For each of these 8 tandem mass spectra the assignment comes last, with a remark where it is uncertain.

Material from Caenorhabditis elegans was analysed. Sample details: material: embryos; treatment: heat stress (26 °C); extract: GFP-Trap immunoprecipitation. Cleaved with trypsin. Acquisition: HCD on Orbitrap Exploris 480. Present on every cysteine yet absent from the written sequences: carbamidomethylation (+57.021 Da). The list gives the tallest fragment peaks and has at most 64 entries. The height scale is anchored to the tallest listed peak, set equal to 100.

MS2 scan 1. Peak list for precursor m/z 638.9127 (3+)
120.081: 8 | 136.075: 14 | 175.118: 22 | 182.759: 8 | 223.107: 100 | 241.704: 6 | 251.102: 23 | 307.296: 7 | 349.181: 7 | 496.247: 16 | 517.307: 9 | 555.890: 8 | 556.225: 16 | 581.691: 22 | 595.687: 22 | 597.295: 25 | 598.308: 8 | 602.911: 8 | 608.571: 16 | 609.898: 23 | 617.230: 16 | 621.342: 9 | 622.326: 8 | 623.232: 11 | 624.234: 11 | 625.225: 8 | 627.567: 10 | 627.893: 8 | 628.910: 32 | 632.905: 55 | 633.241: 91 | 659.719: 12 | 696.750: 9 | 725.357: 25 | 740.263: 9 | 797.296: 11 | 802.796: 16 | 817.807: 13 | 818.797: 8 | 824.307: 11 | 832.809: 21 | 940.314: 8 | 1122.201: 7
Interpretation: SYANNESPCEQTFSSR, carrying a calcium ion in place of two protons (+37.947 Da) at an undetermined site
Confidence: good
Lower-ranked matches: -
Fragment ions:
y1	175.118
y3	349.181
y4	496.247
y5	597.295
y6	725.357
y12++	740.263
y13++	797.296
y14++	832.809
y15+++	609.898
b2	251.102
y14-NH3++	824.307
a2	223.107
precursor-H2O+++	632.905
precursor-NH3+++	633.241
imm F	120.081
imm Y	136.075

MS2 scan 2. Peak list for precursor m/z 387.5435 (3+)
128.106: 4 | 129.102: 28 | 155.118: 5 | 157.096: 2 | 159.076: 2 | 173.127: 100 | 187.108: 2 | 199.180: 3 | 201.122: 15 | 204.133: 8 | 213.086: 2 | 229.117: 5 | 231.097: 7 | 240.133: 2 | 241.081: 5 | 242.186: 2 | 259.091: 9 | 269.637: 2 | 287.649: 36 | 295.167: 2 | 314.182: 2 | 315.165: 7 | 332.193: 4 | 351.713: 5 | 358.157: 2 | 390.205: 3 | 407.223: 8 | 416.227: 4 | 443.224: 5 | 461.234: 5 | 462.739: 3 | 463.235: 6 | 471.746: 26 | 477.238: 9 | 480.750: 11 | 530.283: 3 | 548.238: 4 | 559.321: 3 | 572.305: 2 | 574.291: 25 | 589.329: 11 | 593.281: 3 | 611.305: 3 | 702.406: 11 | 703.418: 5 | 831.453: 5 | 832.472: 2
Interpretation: unknown

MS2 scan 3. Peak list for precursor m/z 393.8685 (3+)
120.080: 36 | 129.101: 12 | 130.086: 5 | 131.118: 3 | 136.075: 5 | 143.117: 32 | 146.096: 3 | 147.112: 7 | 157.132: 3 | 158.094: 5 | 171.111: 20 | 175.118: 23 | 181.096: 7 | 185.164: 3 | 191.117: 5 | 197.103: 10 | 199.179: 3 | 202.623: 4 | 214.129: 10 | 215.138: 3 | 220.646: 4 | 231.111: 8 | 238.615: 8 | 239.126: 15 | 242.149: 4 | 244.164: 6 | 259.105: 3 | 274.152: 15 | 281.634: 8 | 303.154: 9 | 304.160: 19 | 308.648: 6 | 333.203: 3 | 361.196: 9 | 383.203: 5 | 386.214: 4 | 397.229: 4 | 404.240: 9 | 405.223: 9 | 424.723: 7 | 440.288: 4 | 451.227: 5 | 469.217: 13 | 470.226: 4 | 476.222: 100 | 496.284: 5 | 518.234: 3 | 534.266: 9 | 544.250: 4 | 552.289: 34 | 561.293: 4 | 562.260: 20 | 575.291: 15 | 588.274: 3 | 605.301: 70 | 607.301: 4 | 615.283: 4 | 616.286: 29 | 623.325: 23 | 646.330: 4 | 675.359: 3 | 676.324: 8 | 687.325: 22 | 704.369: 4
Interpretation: GRFDVAT(-18.01)FER
Confidence: good
Lower-ranked matches: -
Fragment ions:
y1	175.118
y2	304.160
y3	451.227
y4	534.266
y5	605.301
y5++	303.154
y6	704.369
b2	214.129
b3	361.196
b4	476.222
b4++	238.615
b5	575.291
b6	646.330
y1-NH3	158.094
y5-NH3	588.274
b2-NH3	197.103
a3	333.203
int VA-CO	143.117
int VA	171.111
int T(-18.01)F	231.111
imm F	120.080

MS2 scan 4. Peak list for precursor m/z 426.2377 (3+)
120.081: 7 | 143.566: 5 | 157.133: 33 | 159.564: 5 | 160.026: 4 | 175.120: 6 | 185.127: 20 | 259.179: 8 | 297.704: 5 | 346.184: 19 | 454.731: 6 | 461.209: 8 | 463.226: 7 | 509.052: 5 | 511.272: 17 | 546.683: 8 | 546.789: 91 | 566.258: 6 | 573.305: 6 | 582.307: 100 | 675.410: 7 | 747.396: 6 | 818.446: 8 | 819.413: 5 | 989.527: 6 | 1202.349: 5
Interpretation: LAAIVNVIDGNR and a sodium ion in place of a proton (+21.982 Da), position not fixed by the fragments
Confidence: good
Lower-ranked matches: -
Fragment ions:
y1	175.120
y3	346.184
y8++	454.731
y9++	511.272
y10++	546.789
y11++	582.307
b2	185.127
y11-H2O++	573.305
a2	157.133

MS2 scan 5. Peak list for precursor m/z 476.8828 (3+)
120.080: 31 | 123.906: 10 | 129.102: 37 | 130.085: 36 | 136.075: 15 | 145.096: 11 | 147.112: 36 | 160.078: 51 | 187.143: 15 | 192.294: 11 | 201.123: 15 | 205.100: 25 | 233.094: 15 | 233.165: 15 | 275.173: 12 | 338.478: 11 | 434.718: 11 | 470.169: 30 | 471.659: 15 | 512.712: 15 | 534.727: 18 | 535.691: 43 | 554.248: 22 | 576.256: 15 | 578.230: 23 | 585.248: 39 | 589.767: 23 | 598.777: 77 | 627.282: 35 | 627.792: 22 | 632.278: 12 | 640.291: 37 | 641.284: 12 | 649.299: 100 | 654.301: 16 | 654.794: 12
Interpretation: MTAEEVQDQIVK + a calcium ion in place of two protons (+37.947 Da) (site open)
Confidence: tentative
Lower-ranked matches: -
Fragment ions:
y1	147.112
y5	640.291
y10++	598.777
y11++	649.299
b2	233.094
y1-H2O	129.102
y1-NH3	130.085
y9-H2O++	554.248
y10-H2O++	589.767
a2	205.100

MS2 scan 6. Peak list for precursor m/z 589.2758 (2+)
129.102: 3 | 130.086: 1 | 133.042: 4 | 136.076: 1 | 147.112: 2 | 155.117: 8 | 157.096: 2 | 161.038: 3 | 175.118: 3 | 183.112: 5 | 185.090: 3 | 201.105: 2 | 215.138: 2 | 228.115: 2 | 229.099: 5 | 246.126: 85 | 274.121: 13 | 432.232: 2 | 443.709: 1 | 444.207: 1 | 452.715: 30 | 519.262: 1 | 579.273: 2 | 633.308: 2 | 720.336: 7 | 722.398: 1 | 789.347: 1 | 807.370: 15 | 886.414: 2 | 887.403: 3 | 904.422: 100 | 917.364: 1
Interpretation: CLPSSNSWAR
Confidence: firm
Lower-ranked matches: -
Fragment ions:
y1	175.118
y3	432.232
y4	519.262
y5	633.308
y6	720.336
y7	807.370
y8	904.422
y8++	452.715
b2	274.121
y8-H2O	886.414
y8-NH3	887.403
y8-H2O++	443.709
y8-NH3++	444.207
a1	133.042
a2	246.126
int PS-CO	157.096
int PS	185.090

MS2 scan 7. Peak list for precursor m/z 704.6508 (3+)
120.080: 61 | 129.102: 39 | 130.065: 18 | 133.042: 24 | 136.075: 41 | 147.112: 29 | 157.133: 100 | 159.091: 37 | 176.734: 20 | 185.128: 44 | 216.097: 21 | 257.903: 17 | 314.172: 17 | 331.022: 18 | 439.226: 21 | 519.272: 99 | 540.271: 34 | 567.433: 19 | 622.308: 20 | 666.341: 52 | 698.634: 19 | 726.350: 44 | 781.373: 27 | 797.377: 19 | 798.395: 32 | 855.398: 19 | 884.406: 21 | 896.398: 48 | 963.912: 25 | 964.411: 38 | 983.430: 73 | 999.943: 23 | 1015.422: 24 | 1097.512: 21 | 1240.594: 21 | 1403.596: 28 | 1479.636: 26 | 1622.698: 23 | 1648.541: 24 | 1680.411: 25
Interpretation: LAEEGHAFCLSDDFPTSSK at M+1
Confidence: firm
Lower-ranked matches: -
Fragment ions:
y1	147.112
y5	519.272
y6	666.341
y7	781.373
y8	896.398
y9	983.430
y12	1403.596
y17++	963.912
b2	185.128
b3	314.172
b8	855.398
b9	1015.422
y1-H2O	129.102
a2	157.133
precursor-NH3+++	698.634
imm F	120.080
imm C(cam)	133.042
y17++ isotope	964.411

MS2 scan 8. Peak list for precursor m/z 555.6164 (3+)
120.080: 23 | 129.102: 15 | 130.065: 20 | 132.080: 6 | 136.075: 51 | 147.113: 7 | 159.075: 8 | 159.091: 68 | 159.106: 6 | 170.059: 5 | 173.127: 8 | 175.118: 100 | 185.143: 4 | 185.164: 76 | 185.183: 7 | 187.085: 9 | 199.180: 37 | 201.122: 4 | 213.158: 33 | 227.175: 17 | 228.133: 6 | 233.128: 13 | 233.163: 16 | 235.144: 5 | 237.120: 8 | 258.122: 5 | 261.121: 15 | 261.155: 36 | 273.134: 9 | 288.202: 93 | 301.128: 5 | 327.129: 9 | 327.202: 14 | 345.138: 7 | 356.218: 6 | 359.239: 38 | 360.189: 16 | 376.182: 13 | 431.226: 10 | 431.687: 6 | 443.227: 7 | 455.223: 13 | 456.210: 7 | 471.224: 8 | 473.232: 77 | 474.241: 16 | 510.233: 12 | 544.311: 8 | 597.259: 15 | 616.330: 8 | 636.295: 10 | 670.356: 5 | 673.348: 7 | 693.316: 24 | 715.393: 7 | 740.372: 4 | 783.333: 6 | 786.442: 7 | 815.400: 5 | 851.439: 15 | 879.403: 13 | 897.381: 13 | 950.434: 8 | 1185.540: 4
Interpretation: IIEPYVAWGYPN(+0.98)NK
Confidence: good
Lower-ranked matches: IIEPYVAWGYPNN(+0.98)K - speculative
Fragment ions under the best match:
y1	147.113
y2	261.155
y3	376.182
y4	473.232
y4++	237.120
y5	636.295
y6	693.316
y7	879.403
y8	950.434
b2	227.175
b3	356.218
b5	616.330
b6	715.393
b7	786.442
y1-H2O	129.102
y4-H2O	455.223
y4-NH3	456.210
y7-NH3++	431.687
a2	199.180
int PN(+0.98)N	327.129
int PYV	360.189
int PYVA	431.226
imm Y	136.075
imm W	159.091